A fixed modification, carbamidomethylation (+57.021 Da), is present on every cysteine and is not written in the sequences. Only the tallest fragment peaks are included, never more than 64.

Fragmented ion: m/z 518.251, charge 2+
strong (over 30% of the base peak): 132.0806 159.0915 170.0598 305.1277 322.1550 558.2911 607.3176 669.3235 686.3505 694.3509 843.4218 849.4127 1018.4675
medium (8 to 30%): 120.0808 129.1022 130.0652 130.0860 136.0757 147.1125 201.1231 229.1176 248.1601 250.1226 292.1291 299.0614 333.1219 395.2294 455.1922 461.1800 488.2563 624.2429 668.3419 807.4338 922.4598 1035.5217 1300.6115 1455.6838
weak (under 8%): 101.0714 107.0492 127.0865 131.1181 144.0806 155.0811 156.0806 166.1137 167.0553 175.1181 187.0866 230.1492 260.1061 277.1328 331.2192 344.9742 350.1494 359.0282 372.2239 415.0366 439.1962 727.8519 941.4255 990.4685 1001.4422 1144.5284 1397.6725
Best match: WYQYFTK
Estimated confidence: 0.99
Mods: none | Intensity explained: 46% | Bond coverage: 6 of 6 | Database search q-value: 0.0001 | Protein: Large ribosomal subunit protein mL65 (MRPS30, Q9NP92) | Taxon: Homo sapiens | Observed mass: 1034.487 Da | Residues the ladder does not order: none
Peak annotations: 101.0714 [imm. Q], 120.0808 [imm. F], 129.1022 [y1-H2O], 130.0860 [y1-NH3], 136.0757 [imm. Y], 147.1125 [y1], 159.0915 [imm. W], 230.1492 [y2-H2O], 248.1601 [y2], 292.1291 [YQ internal], 322.1550 [a2], 350.1494 [b2], 395.2294 [y3], 439.1962 [QYF internal], 455.1922 [YQY internal], 461.1800 [b3-NH3], 558.2911 [y4], 624.2429 [b4-NH3], 668.3419 [y5-H2O], 669.3235 [y5-NH3], 686.3505 [y5], 849.4127 [y6]

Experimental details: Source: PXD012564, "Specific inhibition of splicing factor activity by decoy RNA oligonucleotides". Species sampled: Homo sapiens. The sample: strain: HEK293; material: nuclear extract; extract: biotinylated RNA oligonucleotide pull-down. Digestion protease: trypsin. Measurements were performed with Q Exactive as the instrument. Fragment peaks have been charge-reduced to 1+ wherever their charge could be determined.